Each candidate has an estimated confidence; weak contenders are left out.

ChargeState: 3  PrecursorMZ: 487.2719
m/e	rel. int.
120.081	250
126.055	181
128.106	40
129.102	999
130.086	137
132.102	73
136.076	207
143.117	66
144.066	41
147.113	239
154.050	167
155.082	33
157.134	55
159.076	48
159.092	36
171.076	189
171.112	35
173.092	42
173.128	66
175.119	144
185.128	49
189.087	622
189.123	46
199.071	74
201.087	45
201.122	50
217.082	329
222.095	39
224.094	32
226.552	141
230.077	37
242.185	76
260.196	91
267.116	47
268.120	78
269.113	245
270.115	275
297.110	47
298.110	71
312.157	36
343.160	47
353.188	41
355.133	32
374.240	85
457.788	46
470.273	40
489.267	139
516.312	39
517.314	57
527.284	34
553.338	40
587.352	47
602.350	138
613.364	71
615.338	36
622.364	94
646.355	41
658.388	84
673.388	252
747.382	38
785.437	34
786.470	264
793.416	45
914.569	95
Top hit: SEESLKLAIDNLK (confident, 99%)
Modifications: none
Calculated mass: 1458.7930 Da
Bonds covered: 9 of 12
Taxon: Fervidobacterium pennivorans
Observed mass: 1458.794 Da
Annotation: 129.10 (y1-H2O) | 130.09 (y1-NH3) | 147.11 (y1) | 189.09 (a2) | 199.07 (b2-H2O) | 217.08 (b2) | 242.19 (y2-H2O) | 260.20 (y2) | 343.16 (int. IDN) | 374.24 (y3) | 457.79 (y8++) | 489.27 (y4) | 602.35 (y5) | 613.36 (y11-H2O++) | 622.36 (y11++) | 673.39 (y6) | 786.47 (y7) | 914.57 (y8)

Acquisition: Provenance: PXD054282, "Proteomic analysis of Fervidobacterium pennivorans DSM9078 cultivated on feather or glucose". Organism of origin: Fervidobacterium pennivorans DSM 9078. Sample details: strain: DSM 9078; genome: CP003260. Enzyme used for proteolysis: trypsin. Spectrometer: Orbitrap Exploris 480.